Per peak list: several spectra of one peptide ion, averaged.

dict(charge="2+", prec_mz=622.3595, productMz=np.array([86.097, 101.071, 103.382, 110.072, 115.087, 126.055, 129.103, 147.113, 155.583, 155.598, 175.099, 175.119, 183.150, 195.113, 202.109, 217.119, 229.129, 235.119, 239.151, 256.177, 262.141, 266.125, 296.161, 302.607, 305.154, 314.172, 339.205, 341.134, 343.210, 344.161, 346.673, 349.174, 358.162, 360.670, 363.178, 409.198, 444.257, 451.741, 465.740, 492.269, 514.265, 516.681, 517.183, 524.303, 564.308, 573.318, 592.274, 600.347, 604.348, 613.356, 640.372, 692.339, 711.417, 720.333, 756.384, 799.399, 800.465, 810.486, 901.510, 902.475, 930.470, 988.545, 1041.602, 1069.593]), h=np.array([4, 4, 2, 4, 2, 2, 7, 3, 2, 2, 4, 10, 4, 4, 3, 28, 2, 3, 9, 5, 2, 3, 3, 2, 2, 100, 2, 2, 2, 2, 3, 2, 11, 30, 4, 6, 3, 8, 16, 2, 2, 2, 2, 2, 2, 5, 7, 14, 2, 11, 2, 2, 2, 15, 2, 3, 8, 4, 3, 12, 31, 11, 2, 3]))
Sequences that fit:
- VRSTPVAVSTAR: near certain
Theoretical neutral mass: 1242.7044 Da; Share of listed intensity explained: 17%; Cleavages seen: 7 of 11; Stretches of unproven order: V1-R2, P5-V6, S9-A11
Fragment matches: y1 175.119, y6 604.348, y8 800.465, y9 901.510, y10 988.545, b2 256.177, b3 343.210, b4 444.257, b7 711.417, b8 810.486, b11 1069.593, y2-NH3 229.129, y11-NH3++ 564.308, b2-NH3 239.151, a11 1041.602, prec-H2O++ 613.356

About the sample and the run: Sample organism: Escherichia coli. Fragmentation used: HCD.